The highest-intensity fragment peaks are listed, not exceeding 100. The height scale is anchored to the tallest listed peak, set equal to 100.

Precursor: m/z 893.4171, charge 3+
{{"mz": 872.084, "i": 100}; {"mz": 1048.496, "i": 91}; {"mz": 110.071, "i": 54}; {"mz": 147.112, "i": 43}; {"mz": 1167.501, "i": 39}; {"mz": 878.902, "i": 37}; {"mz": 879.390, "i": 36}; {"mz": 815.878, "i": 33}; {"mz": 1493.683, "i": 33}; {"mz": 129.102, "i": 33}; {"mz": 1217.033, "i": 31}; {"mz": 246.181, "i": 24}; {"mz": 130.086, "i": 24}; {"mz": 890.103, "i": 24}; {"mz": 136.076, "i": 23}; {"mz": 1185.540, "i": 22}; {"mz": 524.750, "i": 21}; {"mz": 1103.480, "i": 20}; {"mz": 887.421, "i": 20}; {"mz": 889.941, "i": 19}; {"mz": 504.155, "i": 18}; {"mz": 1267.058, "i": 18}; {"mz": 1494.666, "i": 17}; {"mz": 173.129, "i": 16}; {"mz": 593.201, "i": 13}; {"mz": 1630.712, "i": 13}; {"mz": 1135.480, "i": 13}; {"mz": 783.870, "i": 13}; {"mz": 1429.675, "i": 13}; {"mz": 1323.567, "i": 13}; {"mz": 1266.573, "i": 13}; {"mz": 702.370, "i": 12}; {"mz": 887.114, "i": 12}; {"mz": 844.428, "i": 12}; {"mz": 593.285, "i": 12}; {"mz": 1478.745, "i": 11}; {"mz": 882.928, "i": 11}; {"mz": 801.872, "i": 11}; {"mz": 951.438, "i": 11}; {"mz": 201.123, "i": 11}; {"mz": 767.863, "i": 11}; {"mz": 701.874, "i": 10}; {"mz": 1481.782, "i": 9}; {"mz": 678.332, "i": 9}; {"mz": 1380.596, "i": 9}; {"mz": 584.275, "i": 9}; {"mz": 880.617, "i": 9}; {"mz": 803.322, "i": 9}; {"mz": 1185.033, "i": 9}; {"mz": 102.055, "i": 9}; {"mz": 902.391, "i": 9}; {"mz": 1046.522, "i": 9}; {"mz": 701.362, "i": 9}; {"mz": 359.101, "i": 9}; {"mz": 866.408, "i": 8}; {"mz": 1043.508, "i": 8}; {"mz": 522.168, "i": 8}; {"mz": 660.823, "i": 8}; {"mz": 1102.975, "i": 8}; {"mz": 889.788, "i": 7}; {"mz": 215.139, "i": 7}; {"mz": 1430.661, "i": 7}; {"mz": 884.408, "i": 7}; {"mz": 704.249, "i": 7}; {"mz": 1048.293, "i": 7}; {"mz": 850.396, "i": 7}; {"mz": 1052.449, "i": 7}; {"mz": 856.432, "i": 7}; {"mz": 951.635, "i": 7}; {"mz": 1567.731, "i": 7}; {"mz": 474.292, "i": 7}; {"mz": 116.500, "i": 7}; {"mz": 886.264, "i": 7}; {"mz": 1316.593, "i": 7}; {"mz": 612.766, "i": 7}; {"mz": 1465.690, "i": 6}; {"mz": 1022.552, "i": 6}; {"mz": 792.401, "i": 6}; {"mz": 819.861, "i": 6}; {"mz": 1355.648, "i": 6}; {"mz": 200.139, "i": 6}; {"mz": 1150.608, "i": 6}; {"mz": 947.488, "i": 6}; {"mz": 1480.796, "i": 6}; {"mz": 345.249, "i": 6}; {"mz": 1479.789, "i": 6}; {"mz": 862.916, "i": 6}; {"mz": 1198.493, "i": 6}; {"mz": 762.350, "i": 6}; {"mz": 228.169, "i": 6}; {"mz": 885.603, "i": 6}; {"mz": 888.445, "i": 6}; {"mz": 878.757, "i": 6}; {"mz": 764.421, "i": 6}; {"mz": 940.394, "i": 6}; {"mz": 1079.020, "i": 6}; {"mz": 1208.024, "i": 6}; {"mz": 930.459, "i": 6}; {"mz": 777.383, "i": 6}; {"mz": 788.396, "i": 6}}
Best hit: C[Pyro-carbamidomethyl]GASYAQVM[Oxidation]RTVGIHPTC[Carbamidomethyl]SEEVVK - fair
Fragment assignments: 102.06 -> Imm-E, 110.07 -> Imm-H, 129.10 -> y1-H2O, 130.09 -> y1-NH3, 136.08 -> Imm-Y, 147.11 -> y1, 173.13 -> y3²⁺, 201.12 -> internal TV, 228.17 -> y2-H2O, 246.18 -> y2, 345.25 -> y3, 359.10 -> b4, 474.29 -> y4, 504.16 -> b5-H2O, 522.17 -> b5, 524.75 -> y9²⁺, 584.28 -> y10-H2O²⁺, 593.20 -> b6, 593.29 -> y10²⁺, 612.77 -> b11²⁺, 678.33 -> y12²⁺, 815.88 -> b15²⁺, 850.40 -> y7, 856.43 -> y15²⁺, 872.08 -> p-CH4SO³⁺, 887.42 -> p-H2O³⁺, 951.44 -> y8, 1043.51 -> y18²⁺, 1048.50 -> y9, 1102.98 -> b20²⁺, 1103.48 -> b20²⁺+i, 1167.50 -> b21²⁺, 1185.54 -> y10, 1208.02 -> b22-H2O²⁺, 1217.03 -> b22²⁺, 1266.57 -> b23²⁺, 1323.57 -> b12, 1355.65 -> y12, 1380.60 -> b13, 1465.69 -> a14, 1493.68 -> b14

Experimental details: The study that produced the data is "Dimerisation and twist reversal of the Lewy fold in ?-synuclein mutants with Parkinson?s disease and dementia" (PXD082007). This sample is of Homo sapiens origin. Recorded for this sample: material: brain; extract: sarkosyl-insoluble fraction; method: label-free LC-MS/MS, Q Exactive Plus. The protein sample was treated with trypsin for digestion. Tandem mass spectra were obtained by HCD.